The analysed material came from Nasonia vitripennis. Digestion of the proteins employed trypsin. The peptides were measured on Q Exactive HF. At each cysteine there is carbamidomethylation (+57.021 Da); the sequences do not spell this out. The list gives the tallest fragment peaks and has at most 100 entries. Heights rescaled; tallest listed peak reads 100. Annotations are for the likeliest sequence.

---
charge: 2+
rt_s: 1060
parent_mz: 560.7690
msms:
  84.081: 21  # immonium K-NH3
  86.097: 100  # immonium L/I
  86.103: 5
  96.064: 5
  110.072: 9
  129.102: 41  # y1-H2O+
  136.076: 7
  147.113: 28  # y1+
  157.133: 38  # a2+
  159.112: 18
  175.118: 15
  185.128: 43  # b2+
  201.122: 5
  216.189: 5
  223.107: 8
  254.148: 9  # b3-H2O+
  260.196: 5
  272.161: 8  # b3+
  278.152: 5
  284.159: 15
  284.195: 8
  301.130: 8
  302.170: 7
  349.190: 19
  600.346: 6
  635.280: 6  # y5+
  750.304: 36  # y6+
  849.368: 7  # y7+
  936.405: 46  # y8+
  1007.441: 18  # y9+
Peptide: IASVDCEAQK (confident)
Theoretical neutral mass: 1119.5230 Da | Precursor mass error: +0.4 ppm | Bond coverage: 6 of 9 | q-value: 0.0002 | Protein match: DnaJ homolog subfamily C member 10 (A0A7M7G7L2) | Position in protein: 605-614 | Order not fixed by the main ion series: C6-Q9